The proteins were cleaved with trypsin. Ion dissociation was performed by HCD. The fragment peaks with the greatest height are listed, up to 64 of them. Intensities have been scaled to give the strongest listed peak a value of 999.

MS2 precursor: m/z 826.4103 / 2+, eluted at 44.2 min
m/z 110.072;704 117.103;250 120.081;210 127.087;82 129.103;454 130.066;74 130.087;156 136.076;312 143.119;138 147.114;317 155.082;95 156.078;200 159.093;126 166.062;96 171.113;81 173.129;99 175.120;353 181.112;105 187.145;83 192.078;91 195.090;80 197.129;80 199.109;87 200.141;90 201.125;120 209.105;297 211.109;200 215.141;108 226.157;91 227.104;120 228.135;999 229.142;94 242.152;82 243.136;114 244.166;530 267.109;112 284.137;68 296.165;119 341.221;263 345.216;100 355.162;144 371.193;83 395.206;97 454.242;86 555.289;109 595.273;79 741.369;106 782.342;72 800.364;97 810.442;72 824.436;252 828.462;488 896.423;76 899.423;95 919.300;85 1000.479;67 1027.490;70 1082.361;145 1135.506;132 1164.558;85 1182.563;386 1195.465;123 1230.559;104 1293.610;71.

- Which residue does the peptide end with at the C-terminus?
  It is histidine (H).

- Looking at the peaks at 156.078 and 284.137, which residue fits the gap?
  The gap is 128.059, which matches glutamine (Q), residue mass 128.059.

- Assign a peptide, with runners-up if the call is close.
  VQLEPEQSWTAVQH - 99%

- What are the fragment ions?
  110.072 H immonium | 156.078 y1 | 159.093 W immonium | 200.141 a2 | 211.109 b2-NH3 | 228.135 b2 | 267.109 y2-NH3 | 284.137 y2 | 341.221 b3 | 355.162 int. PEQ | 371.193 int. QLE | 454.242 y4 | 555.289 y5 | 741.369 y6 | 1164.558 y10-H2O | 1182.563 y10 | 1293.610 y11-H2O